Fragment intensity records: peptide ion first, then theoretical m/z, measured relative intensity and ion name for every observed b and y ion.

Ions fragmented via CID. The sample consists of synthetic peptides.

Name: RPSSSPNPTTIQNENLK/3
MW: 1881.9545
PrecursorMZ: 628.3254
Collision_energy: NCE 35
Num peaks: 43
252.145 1 y4++
254.161 6 b2
258.132 1 b5++
260.197 5 y2
306.659 2 b6++
309.166 1 y5++
341.193 3 b3
363.680 13 b7++
373.196 8 y6++
374.240 12 y3
412.206 6 b8++
428.225 3 b4
429.738 11 y7++
462.730 86 b9++
480.261 26 y8++
503.282 14 y4
513.254 39 b10++
515.257 20 b5
569.796 23 b11++
579.312 72 y10++
612.310 6 b6
633.826 15 b12++
636.333 1 y11++
684.859 7 y12++
690.847 14 b13++
726.353 94 b7
728.376 20 y13++
745.384 100 y6
755.368 27 b14++
771.892 2 y14++
812.390 22 b15++
815.408 2 y15++
823.406 2 b8
858.468 54 y7
868.932 97 b16++
924.453 14 b9
959.516 58 y8
1025.501 9 b10
1060.563 4 y9
1138.585 4 b11
1157.616 5 y10
1266.644 1 b12
1271.659 1 y11

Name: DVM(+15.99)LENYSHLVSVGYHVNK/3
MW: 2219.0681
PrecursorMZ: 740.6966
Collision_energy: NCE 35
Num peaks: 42
215.103 2 b2
249.145 1 y4++
261.156 4 y2
359.188 7 y6++
360.224 3 y3
362.138 23 b3
408.722 2 y7++
452.238 7 y8++
475.222 7 b4
497.283 8 y4
553.235 13 b9++
558.314 4 y10++
604.265 5 b5
609.777 10 b10++
626.844 7 y11++
659.311 10 b11++
660.346 14 y5
670.359 18 y12++
702.827 24 b12++
717.368 48 y6
718.308 15 b6
751.891 14 y13++
780.872 2 b14++
808.913 38 y14++
816.436 9 y7
862.403 2 b15++
873.434 63 y15++
881.371 3 b7
903.468 56 y8
929.976 100 y16++
930.933 41 b16++
980.467 20 b17++
1002.537 7 y9
1105.462 4 b9
1115.621 2 y10
1218.546 7 b10
1252.680 1 y11
1317.614 5 b11
1339.712 1 y12
1404.646 1 b12
1503.715 1 b13
1560.736 1 b14

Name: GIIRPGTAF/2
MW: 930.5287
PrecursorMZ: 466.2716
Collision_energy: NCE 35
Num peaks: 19
166.086 61 y1
171.113 18 b2
237.123 27 y2
269.179 1 b5++
284.197 9 b3
338.171 4 y3
348.214 5 b7++
381.219 21 y7++
383.732 65 b8++
395.193 2 y4
440.298 77 b4
492.245 73 y5
537.351 1 b5
594.372 2 b6
648.346 33 y6
695.420 38 b7
761.430 65 y7
766.457 100 b8
874.515 1 y8

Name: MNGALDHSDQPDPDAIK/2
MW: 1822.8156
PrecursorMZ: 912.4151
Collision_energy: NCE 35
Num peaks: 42
260.197 1 y2
303.112 1 b3
331.234 12 y3
374.149 1 b4
442.230 2 y8++
446.261 2 y4
471.193 1 b9++
487.233 1 b5
499.743 1 y9++
535.222 1 b10++
543.259 99 y10++
543.314 99 y5
602.260 7 b6
641.262 2 b12++
658.341 3 y6
669.302 3 y12++
725.844 3 y13++
739.319 16 b7
747.302 3 b14++
755.393 27 y7
761.363 4 y14++
782.820 6 b15++
789.873 16 y15++
826.351 10 b8
839.362 10 b16++
846.895 5 y16++
883.452 6 y8
941.378 29 b9
998.479 7 y9
1069.437 31 b10
1085.511 17 y10
1166.490 1 b11
1222.570 21 y11
1281.516 100 b12
1337.597 11 y12
1378.569 1 b13
1450.681 4 y13
1493.596 11 b14
1521.718 1 y14
1564.633 3 b15
1578.740 1 y15
1677.717 5 b16

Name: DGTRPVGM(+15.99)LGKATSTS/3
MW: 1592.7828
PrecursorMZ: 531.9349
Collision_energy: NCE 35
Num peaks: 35
173.056 1 b2
207.098 3 y2
264.132 1 b5++
274.103 1 b3
294.130 3 y3
326.169 1 y7++
342.177 1 b7++
382.711 6 y8++
395.177 2 y4
415.695 12 b8++
430.204 5 b4
456.229 7 y9++
466.214 8 y5
472.237 24 b9++
500.748 19 b10++
527.257 1 b5
564.795 2 b11++
582.800 3 y12++
594.309 3 y6
600.314 4 b12++
626.326 6 b6
650.838 21 b13++
651.331 36 y7
660.851 8 y13++
683.347 4 b7
694.354 16 b14++
711.375 15 y14++
744.877 100 b15++
764.415 10 y8
830.383 5 b8
911.450 1 y9
943.467 1 b9
968.472 1 y10
1000.488 1 b10
1067.540 1 y11

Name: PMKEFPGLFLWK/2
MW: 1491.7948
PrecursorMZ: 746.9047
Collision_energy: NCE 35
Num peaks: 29
229.101 4 b2
333.192 8 y2
357.195 11 b3
365.683 1 b6++
382.229 1 y6++
394.194 1 b7++
430.755 1 y7++
446.276 6 y3
486.238 21 b4
504.289 1 y8++
524.270 1 b9++
580.812 2 b10++
593.345 10 y4
633.307 100 b5
673.852 4 b11++
698.378 21 y11++
706.429 4 y5
730.359 4 b6
763.450 6 y6
787.381 1 b7
860.503 86 y7
900.465 8 b8
1007.571 55 y8
1047.533 8 b9
1136.614 45 y9
1160.617 15 b10
1264.709 16 y10
1346.697 6 b11
1395.749 2 y11

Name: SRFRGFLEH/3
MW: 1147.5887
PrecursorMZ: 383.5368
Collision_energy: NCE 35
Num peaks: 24
156.077 17 y1
196.108 1 b3++
199.605 1 y3++
244.140 1 b2
273.140 1 y4++
274.159 3 b4++
285.119 1 y2
301.650 1 y5++
302.669 1 b5++
376.204 1 b6++
391.209 1 b3
398.203 1 y3
432.746 10 b7++
453.235 3 y7++
497.267 100 b8++
531.286 1 y8++
545.272 1 y4
547.310 1 b4
602.293 1 y5
604.331 1 b5
751.400 1 b6
758.394 1 y6
864.484 1 b7
905.463 1 y7

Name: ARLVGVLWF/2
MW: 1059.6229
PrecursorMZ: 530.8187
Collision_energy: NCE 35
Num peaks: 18
166.086 9 y1
228.146 1 b2
249.163 1 b5++
341.230 2 b3
352.166 27 y2
355.240 1 b7++
440.298 9 b4
448.279 100 b8++
465.250 32 y3
495.300 1 y8++
497.319 2 b5
564.318 1 y4
596.388 48 b6
621.340 4 y5
709.472 46 b7
720.408 2 y6
833.492 2 y7
895.551 32 b8